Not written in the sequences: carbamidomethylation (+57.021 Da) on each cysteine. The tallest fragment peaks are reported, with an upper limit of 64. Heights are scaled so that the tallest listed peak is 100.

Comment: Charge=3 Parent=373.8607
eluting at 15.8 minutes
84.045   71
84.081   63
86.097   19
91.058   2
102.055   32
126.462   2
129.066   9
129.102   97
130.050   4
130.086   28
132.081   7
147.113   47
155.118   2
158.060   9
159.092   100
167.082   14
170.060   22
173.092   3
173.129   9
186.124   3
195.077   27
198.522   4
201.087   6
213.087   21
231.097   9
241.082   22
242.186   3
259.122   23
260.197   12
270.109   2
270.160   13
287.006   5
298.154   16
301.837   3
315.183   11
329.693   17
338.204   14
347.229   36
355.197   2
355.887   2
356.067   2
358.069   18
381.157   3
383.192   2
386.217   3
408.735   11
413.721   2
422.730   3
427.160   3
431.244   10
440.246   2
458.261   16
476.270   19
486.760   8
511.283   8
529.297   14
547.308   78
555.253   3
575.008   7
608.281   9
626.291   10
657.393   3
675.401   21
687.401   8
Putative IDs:
- EEWKAESLK	0.99
PTMs: none
Share of listed intensity explained: 74%
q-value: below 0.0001
Protein: Large ribosomal subunit protein uL18 C-terminal eukaryotes domain-containing protein (SMACR_05557, A0A8S8ZYM3)
Observed mass: 1118.560 Da
Labelled peaks: 159.092 = immonium W; 129.102 = y1-H2O; 547.308 = y5; 84.045 = immonium E-H2O; 84.081 = immonium K-NH3; 147.113 = y1; 347.229 = y3; 102.055 = a1; 130.086 = y1-NH3; 241.082 = b2-H2O; 675.401 = y6; 86.097 = immonium L/I; 476.270 = y4; 329.693 = y6-NH3++; 458.261 = y4-H2O; 529.297 = y5-H2O; 338.204 = y6++; 260.197 = y2; 315.183 = internal WK; 431.244 = y7++; 626.291 = b5-H2O; 231.097 = a2; 486.760 = y8-H2O++; 201.087 = internal AE; 427.160 = b3-H2O; 173.092 = internal AE-CO; 242.186 = y2-H2O; 657.393 = y6-H2O; 422.730 = y7-NH3++; 386.217 = internal WKA; 555.253 = b4-H2O

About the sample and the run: Sample: Sordaria macrospora. Experimental condition: strain: R19027 (wild type); genotype: wild type; genome: PRJNA391581; material: mycelium; time: 7 days; medium: BMM liquid medium; method: trypsin digestion, pH 8. Enzyme used for proteolysis: trypsin.